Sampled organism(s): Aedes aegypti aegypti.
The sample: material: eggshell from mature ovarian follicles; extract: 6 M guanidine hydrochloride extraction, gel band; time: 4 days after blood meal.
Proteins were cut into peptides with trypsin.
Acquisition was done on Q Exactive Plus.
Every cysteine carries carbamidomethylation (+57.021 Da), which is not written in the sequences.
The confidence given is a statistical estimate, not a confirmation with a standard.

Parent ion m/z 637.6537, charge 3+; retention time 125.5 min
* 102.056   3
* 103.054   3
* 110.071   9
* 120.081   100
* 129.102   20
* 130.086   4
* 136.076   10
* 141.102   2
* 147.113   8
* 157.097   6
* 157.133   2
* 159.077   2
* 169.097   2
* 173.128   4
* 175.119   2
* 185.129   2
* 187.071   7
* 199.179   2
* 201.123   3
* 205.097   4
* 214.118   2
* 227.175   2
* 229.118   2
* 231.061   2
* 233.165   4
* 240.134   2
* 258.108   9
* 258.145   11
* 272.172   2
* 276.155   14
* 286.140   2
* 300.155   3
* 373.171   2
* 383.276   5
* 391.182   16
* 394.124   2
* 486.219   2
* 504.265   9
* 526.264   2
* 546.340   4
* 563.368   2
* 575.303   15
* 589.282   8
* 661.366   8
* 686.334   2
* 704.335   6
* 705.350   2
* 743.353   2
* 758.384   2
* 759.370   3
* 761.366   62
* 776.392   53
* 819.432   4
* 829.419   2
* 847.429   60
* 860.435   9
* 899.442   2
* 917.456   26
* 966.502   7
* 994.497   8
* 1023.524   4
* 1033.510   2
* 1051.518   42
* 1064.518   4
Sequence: RLLYDDAFGVGEALDEK
Conf.: secure
PTMs: none | Calculated mass: 1909.9422 Da | Precursor mass error: -1.5 ppm | Explained intensity: 92% | Residues whose order the peaks leave open: R1-L3, G11-E12
Interpreted peaks:
mz,ion
120.081,imm. F
761.366,y7
847.429,b7
776.392,b6
1051.518,b9
917.456,y9
129.102,y1-18
391.182,y3
575.303,y5
276.155,y2
258.145,y2-18
136.076,imm. Y
258.108,int(GEA)
504.265,y4
860.435,y8
661.366,b5
994.497,b8
147.113,y1
187.071,int(DA)
966.502,a8
157.097,int(GV)
383.276,b3
1023.524,a9
546.340,b4
205.097,int(FG)
130.086,y1-17
819.432,a7
1064.518,y10
300.155,int(ALD)
102.056,imm. E
201.123,int(LD-28)
759.370,b6-17
159.077,int(DA-28)
743.353,y7-18
199.179,int(LL-28)
526.264,b9^2+
185.129,int(AL)
1033.510,b9-18
373.171,y3-18
394.124,int(YDD)
286.140,int(VGE)
758.384,b6-18
231.061,int(DD)
229.118,int(LD)
829.419,b7-18
686.334,y6-18
899.442,y9-18
157.133,int(AL-28)
227.175,int(LL)
214.118,int(GVG)